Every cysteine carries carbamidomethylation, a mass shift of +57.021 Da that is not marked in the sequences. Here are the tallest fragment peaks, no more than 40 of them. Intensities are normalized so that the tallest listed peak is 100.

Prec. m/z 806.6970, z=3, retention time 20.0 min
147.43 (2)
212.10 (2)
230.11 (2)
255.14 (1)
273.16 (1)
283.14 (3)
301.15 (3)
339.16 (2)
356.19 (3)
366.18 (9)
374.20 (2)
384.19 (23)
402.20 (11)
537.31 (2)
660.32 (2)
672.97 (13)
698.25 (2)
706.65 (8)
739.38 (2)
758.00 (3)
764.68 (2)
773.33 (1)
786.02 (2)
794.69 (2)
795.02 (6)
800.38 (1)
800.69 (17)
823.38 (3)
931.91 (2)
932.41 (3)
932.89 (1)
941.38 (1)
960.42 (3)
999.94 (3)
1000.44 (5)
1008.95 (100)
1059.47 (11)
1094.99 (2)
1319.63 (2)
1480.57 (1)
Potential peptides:
* AGTATPGGCPNDNSIEHSDYRAK | 90%
Mass error: +1.1 ppm; Matched intensity: 79%; Neutral mass: 2417.069 Da
Peak labels:
ion	m/z
y18^2	1008.95
b5-H2O	384.19
parent-H2O^3	800.69
y19^2	1059.47
b5	402.20
y18-NH3^2	1000.44
y17^2	960.42
y14^2	823.38
b4-H2O	283.14
y16^2+i	932.41
b4	301.15
y18-H2O^2	999.94
y4	537.31
b3	230.11
a5	374.20
y20^2	1094.99
y11	1319.63
y16^2	931.91
y11^2	660.32
y6	739.38
b3-H2O	212.10
b19^2	941.38
a4	273.16
b9	773.33
b19-NH3^2	932.89

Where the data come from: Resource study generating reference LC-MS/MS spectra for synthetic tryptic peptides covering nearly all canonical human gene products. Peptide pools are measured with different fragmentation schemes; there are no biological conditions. The sample: run type: standard. Fragmentation | HCD. Origin: chemical peptide synthesis.